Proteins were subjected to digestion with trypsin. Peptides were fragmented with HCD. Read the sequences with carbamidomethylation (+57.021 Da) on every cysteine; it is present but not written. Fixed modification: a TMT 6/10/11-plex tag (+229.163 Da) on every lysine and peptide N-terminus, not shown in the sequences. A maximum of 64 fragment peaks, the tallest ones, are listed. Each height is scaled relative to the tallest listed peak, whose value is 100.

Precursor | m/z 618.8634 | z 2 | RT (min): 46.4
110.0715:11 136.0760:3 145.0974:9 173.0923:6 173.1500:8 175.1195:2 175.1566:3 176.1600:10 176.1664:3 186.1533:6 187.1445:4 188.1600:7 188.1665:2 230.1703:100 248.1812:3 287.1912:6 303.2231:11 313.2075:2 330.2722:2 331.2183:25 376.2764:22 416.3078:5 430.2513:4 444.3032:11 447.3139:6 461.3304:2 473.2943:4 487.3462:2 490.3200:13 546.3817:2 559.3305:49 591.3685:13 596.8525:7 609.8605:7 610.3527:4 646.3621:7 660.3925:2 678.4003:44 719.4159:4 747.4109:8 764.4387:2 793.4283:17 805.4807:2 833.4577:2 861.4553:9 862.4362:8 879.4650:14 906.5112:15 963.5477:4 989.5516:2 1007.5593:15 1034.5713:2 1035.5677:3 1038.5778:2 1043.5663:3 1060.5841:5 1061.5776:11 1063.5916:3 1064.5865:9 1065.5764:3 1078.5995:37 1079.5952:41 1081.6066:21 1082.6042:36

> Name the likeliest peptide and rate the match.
{"TLDSTNK": "99%"}

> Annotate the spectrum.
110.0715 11 unassigned
136.0760 3 unassigned
145.0974 9 unassigned
173.0923 6 unassigned
173.1500 8 unassigned
175.1195 2 unassigned
175.1566 3 unassigned
176.1600 10 unassigned
176.1664 3 unassigned
186.1533 6 unassigned
187.1445 4 unassigned
188.1600 7 unassigned
188.1665 2 unassigned
230.1703 100 intact tag
248.1812 3 unassigned
287.1912 6 unassigned
303.2231 11 a1
313.2075 2 unassigned
330.2722 2 unassigned
331.2183 25 b1
376.2764 22 y1
416.3078 5 a2
430.2513 4 unassigned
444.3032 11 b2
447.3139 6 unassigned
461.3304 2 unassigned
473.2943 4 y2-NH3
487.3462 2 unassigned
490.3200 13 y2
546.3817 2 unassigned
559.3305 49 b3
591.3685 13 y3
596.8525 7 unassigned
609.8605 7 prec-H2O^2
610.3527 4 prec-NH3^2
646.3621 7 b4
660.3925 2 y4-H2O
678.4003 44 y4
719.4159 4 a5
747.4109 8 b5
764.4387 2 unassigned
793.4283 17 y5
805.4807 2 unassigned
833.4577 2 a6
861.4553 9 b6
862.4362 8 unassigned
879.4650 14 unassigned
906.5112 15 y6
963.5477 4 unassigned
989.5516 2 unassigned
1007.5593 15 unassigned
1034.5713 2 unassigned
1035.5677 3 unassigned
1038.5778 2 unassigned
1043.5663 3 unassigned
1060.5841 5 unassigned
1061.5776 11 unassigned
1063.5916 3 unassigned
1064.5865 9 unassigned
1065.5764 3 unassigned
1078.5995 37 unassigned
1079.5952 41 unassigned
1081.6066 21 unassigned
1082.6042 36 unassigned

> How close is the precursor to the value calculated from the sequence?
The m/z calculates to 618.8636, so the error is -0.4 ppm.

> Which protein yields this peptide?
LD03592p (Snap29, Q9W1I8), residues 81 to 87.

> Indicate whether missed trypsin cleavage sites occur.
No missed sites.